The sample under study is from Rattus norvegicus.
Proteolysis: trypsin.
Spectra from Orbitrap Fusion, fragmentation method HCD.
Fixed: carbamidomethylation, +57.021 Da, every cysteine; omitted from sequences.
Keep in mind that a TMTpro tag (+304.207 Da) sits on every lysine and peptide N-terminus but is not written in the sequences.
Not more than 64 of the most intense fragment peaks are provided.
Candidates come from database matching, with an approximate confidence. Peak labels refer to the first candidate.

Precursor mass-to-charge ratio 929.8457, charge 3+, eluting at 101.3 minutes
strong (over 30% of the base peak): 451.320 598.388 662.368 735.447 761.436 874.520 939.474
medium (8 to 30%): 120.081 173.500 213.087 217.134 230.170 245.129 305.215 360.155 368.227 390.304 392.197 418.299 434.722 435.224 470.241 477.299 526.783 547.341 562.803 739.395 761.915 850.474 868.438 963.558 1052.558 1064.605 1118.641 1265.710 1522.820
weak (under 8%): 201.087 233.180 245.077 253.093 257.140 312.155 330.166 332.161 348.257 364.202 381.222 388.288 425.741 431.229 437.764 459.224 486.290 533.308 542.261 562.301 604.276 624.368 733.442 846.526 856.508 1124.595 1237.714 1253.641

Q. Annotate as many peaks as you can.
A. 451.320 = y1 +K | 598.388 = y2 +F | 735.447 = y3 +H | 368.227 = y3++ | 850.474 = y4 +D | 425.741 = y4++ | 963.558 = y5 +I | 1064.605 = y6 +T | 1522.820 = y10 | 761.915 = y10++ | 418.299 = b1 +I | 547.341 = b2 +E | 662.368 = b3 +D | 761.436 = b4 +V | 874.520 = b5 +L | 1118.641 = b7 +PF | 1265.710 = b8 +F | 856.508 = b5-H2O | 390.304 = a1 | 733.442 = a4 | 846.526 = a5 | 1237.714 = a8 | 213.087 = internal PD | 217.134 = internal PF-CO | 245.077 = internal ED | 245.129 = internal PF | 253.093 = internal DH | 312.155 = internal TID-H2O | 330.166 = internal TID | 360.155 = internal FPD | 392.197 = internal PFF | 459.224 = internal PDFV | 604.276 = internal PFFPD | 120.081 = F immonium | 305.215 = intact tag

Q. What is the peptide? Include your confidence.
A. IEDVLPFFPDFVTIDHFK, 99%

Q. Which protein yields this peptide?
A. Vacuolar protein sorting-associated protein 18 homolog (Vps18, F7F0E9), residues 785 to 802.

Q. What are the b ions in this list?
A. b1, b2, b3, b4, b5, b7 and b8.

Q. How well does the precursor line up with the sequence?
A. Using the theoretical m/z of 929.8466, one obtains an error of -1.0 ppm.

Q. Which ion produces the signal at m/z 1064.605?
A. m/z 1064.605 is due to y6, that is, the last 6 residues (TIDHFK), charge 1+.